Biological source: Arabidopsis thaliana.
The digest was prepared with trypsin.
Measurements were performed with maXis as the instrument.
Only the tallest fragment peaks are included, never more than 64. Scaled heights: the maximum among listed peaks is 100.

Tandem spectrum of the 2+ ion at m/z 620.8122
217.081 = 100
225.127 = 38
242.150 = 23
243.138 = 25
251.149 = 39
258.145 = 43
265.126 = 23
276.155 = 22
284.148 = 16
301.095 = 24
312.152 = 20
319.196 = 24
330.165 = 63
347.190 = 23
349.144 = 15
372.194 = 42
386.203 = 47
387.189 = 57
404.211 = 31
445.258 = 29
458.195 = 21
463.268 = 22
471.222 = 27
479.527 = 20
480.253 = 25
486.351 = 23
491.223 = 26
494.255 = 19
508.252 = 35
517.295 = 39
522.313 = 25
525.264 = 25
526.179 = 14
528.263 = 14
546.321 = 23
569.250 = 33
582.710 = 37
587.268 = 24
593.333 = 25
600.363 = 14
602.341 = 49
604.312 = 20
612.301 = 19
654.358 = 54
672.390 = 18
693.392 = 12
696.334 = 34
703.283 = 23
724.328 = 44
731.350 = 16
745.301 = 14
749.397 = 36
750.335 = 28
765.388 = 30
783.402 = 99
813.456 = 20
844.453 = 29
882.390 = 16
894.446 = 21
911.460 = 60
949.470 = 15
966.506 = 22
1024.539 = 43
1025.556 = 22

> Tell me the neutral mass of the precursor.
Taking the proton mass 1.00728 off the m/z and then multiplying by 2 gives 1239.610 Da.

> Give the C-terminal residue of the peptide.
Lysine (K).

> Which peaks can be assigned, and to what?
y2 +EK: 276.16
y3 +Q: 404.21
y4 +I: 517.30
y5 +H: 654.36
y6 +E: 783.40
y7 +Q: 911.46
y8 +L: 1024.54
b2 +SE: 217.08
b3 +L: 330.17
b5 +QE: 587.27
b6 +H: 724.33
y2-H2O: 258.15
y3-H2O: 386.20
y3-NH3: 387.19
y6-H2O: 765.39
y7-NH3: 894.45
b3-H2O: 312.15
b5-H2O: 569.25
a6: 696.33
precursor-NH3++: 612.30
internal LQ: 242.15
internal HI: 251.15
internal LQEH: 508.25

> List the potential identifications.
{"SELQEHIQEK": "secure"}